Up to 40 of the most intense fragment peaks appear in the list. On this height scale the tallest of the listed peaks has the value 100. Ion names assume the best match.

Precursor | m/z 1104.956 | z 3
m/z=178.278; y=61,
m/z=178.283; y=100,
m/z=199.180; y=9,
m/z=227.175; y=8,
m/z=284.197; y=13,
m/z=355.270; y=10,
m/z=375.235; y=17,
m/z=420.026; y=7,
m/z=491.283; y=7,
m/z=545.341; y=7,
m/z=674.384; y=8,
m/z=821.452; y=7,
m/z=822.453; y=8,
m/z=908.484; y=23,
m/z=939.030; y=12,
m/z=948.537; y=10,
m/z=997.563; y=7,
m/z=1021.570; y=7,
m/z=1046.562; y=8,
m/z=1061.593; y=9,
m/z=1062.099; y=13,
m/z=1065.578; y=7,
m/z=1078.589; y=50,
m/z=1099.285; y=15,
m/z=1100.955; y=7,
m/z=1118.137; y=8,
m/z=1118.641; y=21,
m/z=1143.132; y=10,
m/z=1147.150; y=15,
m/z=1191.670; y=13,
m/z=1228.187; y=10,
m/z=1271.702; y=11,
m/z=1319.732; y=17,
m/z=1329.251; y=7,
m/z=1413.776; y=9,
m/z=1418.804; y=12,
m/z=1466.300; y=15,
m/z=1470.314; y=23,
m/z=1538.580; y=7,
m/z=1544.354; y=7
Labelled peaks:
* 375.235 = y3 +SLR
* 545.341 = y5 +GI
* 674.384 = y6 +E
* 821.452 = y7 +F
* 908.484 = y8 +S
* 1021.570 = y9 +L
* 1078.589 = y10 +G
* 1191.670 = y11 +L
* 1319.732 = y12 +Q
* 1418.804 = y13 +V
* 1143.132 = y21++
* 1228.187 = y23++ +GI
* 1271.702 = y24++ +S
* 227.175 = b2 +LI
* 284.197 = b3 +G
* 997.563 = b20++
* 1061.593 = b21++ +Q
* 1118.137 = b22++ +L
* 1413.776 = y27-NH3++
* 939.030 = b19-H2O++
* 199.180 = a2
* 1099.285 = precursor-NH3+++
* 1062.099 = b21++ 13C
* 1118.641 = b22++ 13C
Leading candidate: LIGVSSTLSGIRPEIAQTAVQLGLSFEGISLR - 0.90
Modifications: none | Calculated mass: 3311.8453 Da | Bonds covered: 15 of 31 | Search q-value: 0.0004 | Protein: RsbT co-antagonist protein RsbRC (rsbRC, O31856) | Location: 235-266 | Taxon: Bacillus subtilis | Observed mass: 3311.846 Da

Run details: Origin (species): Bacillus subtilis subsp. subtilis str. 168. Experimental condition: strain: 168; material: cells, soluble proteome; treatment: in-cell crosslinking with DSSO; extract: crosslinked peptides enriched by cation exchange and size exclusion chromatography. Digestion was done with trypsin. The peptides were measured on Orbitrap Fusion Lumos.